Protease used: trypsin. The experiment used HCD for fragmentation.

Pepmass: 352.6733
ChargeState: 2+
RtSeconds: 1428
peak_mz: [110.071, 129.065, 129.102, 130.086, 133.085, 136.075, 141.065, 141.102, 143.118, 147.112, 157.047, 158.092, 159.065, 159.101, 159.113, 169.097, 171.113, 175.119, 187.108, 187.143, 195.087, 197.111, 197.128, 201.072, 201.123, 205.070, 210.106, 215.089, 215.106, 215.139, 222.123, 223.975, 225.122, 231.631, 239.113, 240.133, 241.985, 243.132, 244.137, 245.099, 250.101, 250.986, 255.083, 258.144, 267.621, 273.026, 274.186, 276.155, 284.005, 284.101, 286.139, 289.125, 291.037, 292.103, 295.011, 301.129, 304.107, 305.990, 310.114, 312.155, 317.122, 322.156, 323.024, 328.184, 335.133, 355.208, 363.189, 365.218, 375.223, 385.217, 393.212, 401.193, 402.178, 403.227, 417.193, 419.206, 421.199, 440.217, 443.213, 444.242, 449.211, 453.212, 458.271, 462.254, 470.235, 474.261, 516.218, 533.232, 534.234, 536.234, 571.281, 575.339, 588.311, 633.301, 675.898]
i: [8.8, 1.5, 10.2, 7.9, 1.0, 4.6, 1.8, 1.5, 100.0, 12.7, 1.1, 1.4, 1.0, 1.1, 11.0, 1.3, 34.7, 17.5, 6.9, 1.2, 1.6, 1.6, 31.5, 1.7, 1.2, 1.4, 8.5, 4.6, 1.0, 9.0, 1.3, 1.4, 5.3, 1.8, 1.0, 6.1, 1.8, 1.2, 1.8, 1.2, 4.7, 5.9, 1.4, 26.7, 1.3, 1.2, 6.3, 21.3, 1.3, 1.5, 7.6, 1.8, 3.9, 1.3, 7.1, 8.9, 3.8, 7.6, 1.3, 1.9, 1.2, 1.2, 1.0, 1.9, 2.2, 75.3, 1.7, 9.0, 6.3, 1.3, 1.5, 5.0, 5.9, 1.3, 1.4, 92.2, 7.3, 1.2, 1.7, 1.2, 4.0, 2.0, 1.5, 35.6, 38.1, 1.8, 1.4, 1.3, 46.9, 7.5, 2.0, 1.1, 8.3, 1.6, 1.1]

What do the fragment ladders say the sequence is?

Given a precursor m/z of 352.6733 and a charge of 2+, the neutral mass equals 703.332 Da.

Reading the y ions from the C-terminus, with water plus a proton (19.018) as the start:
y1 175.119: +156.101 = R
y2 322.156: +147.037 = M(+15.99)
y3 419.206: +97.050 = P
y4 534.234: +115.028 = D
y5 633.301: +99.067 = V
Step from the last y ion to MH+: 71.04 = A

b ions in order from the N-terminus, measured from a proton (1.007):
b2 171.113: +170.106 = a gap that could be A + V, or G + L/I
b3 286.139: +115.026 = D
Delta mass, final b ion to full peptide (MH+ minus water): 400.19 = residues not identified by this step

The spectrum matches AVDPM(+15.99)R, whose calculated mass is 703.332 Da.

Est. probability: 0.98
Matched peaks: y1 175.119; y2 322.156; y3 419.206; y4 534.234; y4++ 267.621; y5 633.301; b2 171.113; b3 286.139; y1-NH3 158.092; y3-CH4SO 355.208; y3-H2O 401.193; y3-NH3 402.178; y4-CH4SO 470.235; y4-H2O 516.218; a2 143.118; a3 258.144; VDP internal 312.155